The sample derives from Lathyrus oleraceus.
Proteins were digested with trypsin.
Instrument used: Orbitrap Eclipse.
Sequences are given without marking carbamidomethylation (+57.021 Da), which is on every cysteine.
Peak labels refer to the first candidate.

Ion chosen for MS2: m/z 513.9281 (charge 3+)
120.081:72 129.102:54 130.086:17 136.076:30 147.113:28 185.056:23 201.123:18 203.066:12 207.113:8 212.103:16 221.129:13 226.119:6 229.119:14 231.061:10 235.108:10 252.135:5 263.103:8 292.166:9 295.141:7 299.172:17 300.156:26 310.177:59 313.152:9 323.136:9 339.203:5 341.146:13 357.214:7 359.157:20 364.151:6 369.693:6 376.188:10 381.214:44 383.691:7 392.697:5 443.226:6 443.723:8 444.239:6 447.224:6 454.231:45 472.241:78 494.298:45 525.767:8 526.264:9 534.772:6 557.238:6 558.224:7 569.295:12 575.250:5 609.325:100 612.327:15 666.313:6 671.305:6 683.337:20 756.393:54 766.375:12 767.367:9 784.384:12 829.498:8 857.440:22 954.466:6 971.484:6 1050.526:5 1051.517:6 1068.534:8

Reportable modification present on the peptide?
No, none to report.

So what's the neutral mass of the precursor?
The neutral mass is 1538.762 Da, from (m/z − 1.00728) × 3.

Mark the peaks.
147.113 (y1), 310.177 (y2), 381.214 (y3), 494.298 (y4), 609.325 (y5), 756.393 (y6), 857.440 (y7), 971.484 (y8), 1068.534 (y9), 534.772 (y9^2+), 231.061 (b2), 359.157 (b3), 472.241 (b4), 569.295 (b5), 683.337 (b6), 784.384 (b7), 392.697 (b7^2+), 129.102 (y1-18), 130.086 (y1-17), 292.166 (y2-18), 369.693 (y6-18^2+), 954.466 (y8-17), 1050.526 (y9-18), 1051.517 (y9-17), 525.767 (y9-18^2+), 526.264 (y9-17^2+), 341.146 (b3-18), 454.231 (b4-18), 666.313 (b6-17), 766.375 (b7-18), 383.691 (b7-18^2+), 203.066 (a2), 201.123 (int DL-28), 207.113 (int AY-28), 212.103 (int PN), 229.119 (int DL), 235.108 (int AY), 263.103 (int FD), 295.141 (int PNT-18), 300.156 (int DLA), 313.152 (int PNT), 357.214 (int DKL), 364.151 (int TFD), 376.188 (int FDL), 447.224 (int FDLA), 575.250 (int PNTFD), 120.081 (Imm-F), 136.076 (Imm-Y)

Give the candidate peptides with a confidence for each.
{"DDKLPNTFDLAYK": 0.99}

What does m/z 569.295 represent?
The ion b5 accounts for m/z 569.295: the first 5 residues (DDKLP), charge 1+.

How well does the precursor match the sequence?
The m/z should be 513.9278 in theory, so the error is +0.5 ppm.

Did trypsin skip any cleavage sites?
Missed cleavage count: 1; located after K3.

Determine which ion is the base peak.
The ion y5 accounts for m/z 609.325: the last 5 residues (DLAYK), charge 1+.